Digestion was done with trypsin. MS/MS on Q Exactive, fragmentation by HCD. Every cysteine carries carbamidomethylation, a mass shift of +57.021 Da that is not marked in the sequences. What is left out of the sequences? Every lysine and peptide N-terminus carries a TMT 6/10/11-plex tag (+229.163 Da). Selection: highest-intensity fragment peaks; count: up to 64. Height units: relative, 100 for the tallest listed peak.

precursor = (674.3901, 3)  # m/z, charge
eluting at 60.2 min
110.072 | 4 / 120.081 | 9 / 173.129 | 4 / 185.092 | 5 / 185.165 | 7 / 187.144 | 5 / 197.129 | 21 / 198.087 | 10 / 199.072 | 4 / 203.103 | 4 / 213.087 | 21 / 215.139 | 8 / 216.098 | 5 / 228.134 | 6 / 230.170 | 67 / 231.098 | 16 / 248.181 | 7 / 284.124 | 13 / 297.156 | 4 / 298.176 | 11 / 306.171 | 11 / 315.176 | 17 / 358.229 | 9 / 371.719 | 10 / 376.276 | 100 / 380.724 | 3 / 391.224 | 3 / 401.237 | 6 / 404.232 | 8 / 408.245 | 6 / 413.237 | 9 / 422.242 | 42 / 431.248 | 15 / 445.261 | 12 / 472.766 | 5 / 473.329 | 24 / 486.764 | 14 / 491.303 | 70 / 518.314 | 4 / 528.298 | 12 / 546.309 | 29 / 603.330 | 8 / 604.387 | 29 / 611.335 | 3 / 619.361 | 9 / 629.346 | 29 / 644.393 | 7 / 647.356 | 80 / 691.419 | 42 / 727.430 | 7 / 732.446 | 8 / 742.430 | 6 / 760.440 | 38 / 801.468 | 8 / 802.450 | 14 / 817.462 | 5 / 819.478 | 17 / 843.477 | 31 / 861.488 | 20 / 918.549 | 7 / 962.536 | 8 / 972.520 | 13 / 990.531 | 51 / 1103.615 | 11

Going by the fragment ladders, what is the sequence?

The precursor at m/z 674.3901 with charge 3+ has a neutral mass of 2020.148 Da.

y series from the C-terminal end, starting value H2O + H+ (19.018):
y1 376.276: +357.258 = K(+229.16)
y2 491.303: +115.027 = D
y3 604.387: +113.084 = L/I
y4 691.419: +87.032 = S
y5 819.478: +128.059 = Q
y6 918.549: +99.071 = V
Remainder from the last y ion to MH+: 1102.61 = a gap of unknown composition

b series, N-terminal residue first, counted from a proton (1.007):
b? 358.229: +357.222 = a gap that fits Q, or A + G, after taking off the terminal +229.16 (order open)
b? 445.261: +87.032 = S
b? 546.309: +101.048 = T
b? 647.356: +101.047 = T
b? 760.440: +113.084 = L/I
b? 861.488: +101.048 = T
b? 990.531: +129.043 = E
b? 1103.615: +113.084 = L/I

Result: (357.222 Da)STTLTELVQSLDK, incomplete where a mass is shown. Each L may be isoleucine.

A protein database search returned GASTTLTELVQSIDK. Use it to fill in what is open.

The gap of 357.222 is [TMT6plex]-GA, calculated 357.222.
Calculated mass 2020.146 Da; observed 2020.148 Da.

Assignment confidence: 0.99
Matched peaks:
- 185.092: internal TT-H2O
- 187.144: internal TL-CO
- 197.129: internal TL-H2O
- 198.087: internal QS-H2O
- 203.103: internal TT
- 213.087: internal TE-H2O
- 215.139: internal TL
- 216.098: internal QS
- 228.134: internal VQ
- 230.170: cleaved tag
- 231.098: internal TE
- 358.229: b2
- 376.276: y1
- 401.237: y5-H2O++
- 445.261: b3
- 491.303: y2
- 518.314: a4
- 528.298: b4-H2O
- 546.309: b4
- 604.387: y3
- 619.361: a5
- 629.346: b5-H2O
- 647.356: b5
- 691.419: y4
- 732.446: a6
- 742.430: b6-H2O
- 760.440: b6
- 801.468: y5-H2O
- 802.450: y5-NH3
- 819.478: y5
- 843.477: b7-H2O
- 861.488: b7
- 918.549: y6
- 962.536: a8
- 972.520: b8-H2O
- 990.531: b8
- 1103.615: b9